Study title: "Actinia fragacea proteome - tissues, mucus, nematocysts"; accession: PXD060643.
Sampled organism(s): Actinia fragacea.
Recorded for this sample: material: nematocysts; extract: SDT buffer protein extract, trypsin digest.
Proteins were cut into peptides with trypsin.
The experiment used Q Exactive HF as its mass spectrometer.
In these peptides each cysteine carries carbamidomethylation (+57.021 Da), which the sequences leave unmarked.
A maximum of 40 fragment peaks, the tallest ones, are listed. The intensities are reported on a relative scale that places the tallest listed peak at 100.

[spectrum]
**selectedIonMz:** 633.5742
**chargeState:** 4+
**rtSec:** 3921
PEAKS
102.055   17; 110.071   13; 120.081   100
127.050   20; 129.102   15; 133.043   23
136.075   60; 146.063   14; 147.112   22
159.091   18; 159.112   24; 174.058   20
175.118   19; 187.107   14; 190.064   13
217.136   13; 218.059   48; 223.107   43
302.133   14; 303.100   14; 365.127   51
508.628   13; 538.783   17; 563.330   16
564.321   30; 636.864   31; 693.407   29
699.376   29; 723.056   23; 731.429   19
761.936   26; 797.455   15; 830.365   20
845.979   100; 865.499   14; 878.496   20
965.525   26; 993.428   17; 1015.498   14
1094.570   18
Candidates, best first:
#1 CGFAGSNFPAHIFPSMVGRPIIR | highly likely, 90%
Theoretical neutral mass: 2530.2726 Da
Intensity explained: 54%
Backbone bonds with an ion: 10 of 22
Precursor neutral mass: 2530.268 Da
Residues the ladder does not order: C1-G2, G5-F8, P14-I22
Peak annotations:
y1 175.118
y10^2 563.330
y11^2 636.864
y12^2 693.407
y13^2 761.936
y14^2 797.455
y15^2 845.979
y15^3 564.321
y19^3 699.376
y20^3 723.056
b2 218.059
b3 365.127
a1 133.043
a2 190.064
immonium H 110.071
immonium F 120.081